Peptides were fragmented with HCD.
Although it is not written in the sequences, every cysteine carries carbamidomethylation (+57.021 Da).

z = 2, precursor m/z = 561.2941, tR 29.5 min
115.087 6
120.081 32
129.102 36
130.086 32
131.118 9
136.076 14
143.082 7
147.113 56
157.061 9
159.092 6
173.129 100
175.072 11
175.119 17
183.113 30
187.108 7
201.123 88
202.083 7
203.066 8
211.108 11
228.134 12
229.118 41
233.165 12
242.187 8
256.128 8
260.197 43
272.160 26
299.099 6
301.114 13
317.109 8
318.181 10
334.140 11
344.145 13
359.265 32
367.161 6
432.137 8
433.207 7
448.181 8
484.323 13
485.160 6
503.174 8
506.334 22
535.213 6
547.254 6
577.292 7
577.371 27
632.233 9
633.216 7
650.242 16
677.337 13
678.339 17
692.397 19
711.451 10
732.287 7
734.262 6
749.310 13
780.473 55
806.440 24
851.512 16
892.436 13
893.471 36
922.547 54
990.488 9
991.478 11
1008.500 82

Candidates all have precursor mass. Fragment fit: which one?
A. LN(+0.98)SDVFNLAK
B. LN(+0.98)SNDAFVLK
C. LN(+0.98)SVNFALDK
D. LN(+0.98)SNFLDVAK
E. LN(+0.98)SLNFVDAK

B fits best.

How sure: secure
Identified fragments: y1 147.113; y2 260.197; y3 359.265; y4 506.334; y5 577.371; y6 692.397; y7 806.440; y8 893.471; y9 1008.500; b2 229.118; y1-H2O 129.102; y1-NH3 130.086; y2-H2O 242.187; y9-H2O 990.488; y9-NH3 991.478; b2-H2O 211.108; a2 201.123; internal-N(+0.98)S-CO 175.072; internal-SN 202.083; internal-N(+0.98)S 203.066; internal-N(+0.98)SN-H2O 299.099; internal-NDA 301.114; internal-N(+0.98)SN 317.109; internal-AFV 318.181; internal-DAF 334.140; internal-N(+0.98)SND 432.137; internal-DAFV 433.207; internal-NDAF 448.181; immonium F 120.081